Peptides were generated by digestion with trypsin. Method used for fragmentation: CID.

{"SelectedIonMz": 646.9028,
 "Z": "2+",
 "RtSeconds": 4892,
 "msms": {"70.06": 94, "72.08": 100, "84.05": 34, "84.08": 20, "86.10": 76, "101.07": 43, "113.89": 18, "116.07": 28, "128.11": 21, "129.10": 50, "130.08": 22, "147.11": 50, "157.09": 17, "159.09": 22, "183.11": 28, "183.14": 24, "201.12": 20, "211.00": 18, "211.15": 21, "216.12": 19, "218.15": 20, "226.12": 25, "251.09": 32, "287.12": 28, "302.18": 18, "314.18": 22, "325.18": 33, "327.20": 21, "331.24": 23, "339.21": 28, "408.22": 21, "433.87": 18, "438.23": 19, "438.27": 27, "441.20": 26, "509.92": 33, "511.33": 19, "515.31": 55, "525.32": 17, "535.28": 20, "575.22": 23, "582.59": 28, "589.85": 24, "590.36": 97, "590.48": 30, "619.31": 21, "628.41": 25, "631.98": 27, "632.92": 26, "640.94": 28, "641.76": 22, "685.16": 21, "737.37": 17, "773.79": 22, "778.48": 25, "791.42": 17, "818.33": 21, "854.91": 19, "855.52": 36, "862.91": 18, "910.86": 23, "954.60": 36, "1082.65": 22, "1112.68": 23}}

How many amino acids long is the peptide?
The peptide is 12 residues long.

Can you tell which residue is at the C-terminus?
Lysine, symbol K.

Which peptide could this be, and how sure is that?
* LPQVNIIPSLAK	high

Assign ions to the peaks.
immonium V (72.08); y11^2+ (590.36); immonium P (70.06); immonium L/I (86.10); y5 (515.31); y1 (147.11); immonium Q (101.07); y8 (855.52); y9 (954.60); immonium Q-NH3 (84.05); b3 (339.21); b4 (438.27); b7 (778.48); y6 (628.41); y3 (331.24); y10 (1082.65); b2 (211.15); b5-NH3 (535.28); y2-NH3 (201.12); y2 (218.15); immonium K-NH3 (84.08)